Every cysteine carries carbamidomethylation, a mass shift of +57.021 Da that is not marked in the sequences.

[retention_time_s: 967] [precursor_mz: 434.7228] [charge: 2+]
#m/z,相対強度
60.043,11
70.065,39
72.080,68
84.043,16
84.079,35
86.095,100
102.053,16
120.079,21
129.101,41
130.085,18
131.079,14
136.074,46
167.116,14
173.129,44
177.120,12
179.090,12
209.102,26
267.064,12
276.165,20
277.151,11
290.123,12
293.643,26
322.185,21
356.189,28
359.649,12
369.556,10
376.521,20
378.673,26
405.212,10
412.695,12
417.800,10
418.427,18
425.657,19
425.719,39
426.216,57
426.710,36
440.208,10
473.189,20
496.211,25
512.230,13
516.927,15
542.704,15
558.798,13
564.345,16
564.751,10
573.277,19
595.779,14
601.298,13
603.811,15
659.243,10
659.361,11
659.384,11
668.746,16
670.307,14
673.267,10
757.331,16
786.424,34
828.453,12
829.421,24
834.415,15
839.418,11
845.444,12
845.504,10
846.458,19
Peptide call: KENAHNR (confidence 0.60)
Fragment assignments:
426.216: y3
425.719: precursor-18^2
84.043: E-18 immonium

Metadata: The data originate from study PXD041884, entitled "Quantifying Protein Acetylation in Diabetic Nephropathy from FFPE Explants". Taxon: Homo sapiens. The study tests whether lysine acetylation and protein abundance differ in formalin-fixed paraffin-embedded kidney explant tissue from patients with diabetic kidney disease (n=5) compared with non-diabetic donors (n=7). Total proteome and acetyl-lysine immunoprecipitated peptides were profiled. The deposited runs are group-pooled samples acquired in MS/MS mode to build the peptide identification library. Conditions of this sample: material: kidney explant tissue (formalin-fixed paraffin-embedded); clinical group: non-diabetic control. Digestion was done with trypsin. MS instrument: 6550 iFunnel Q-TOF LC/MS | fragmentation: CID.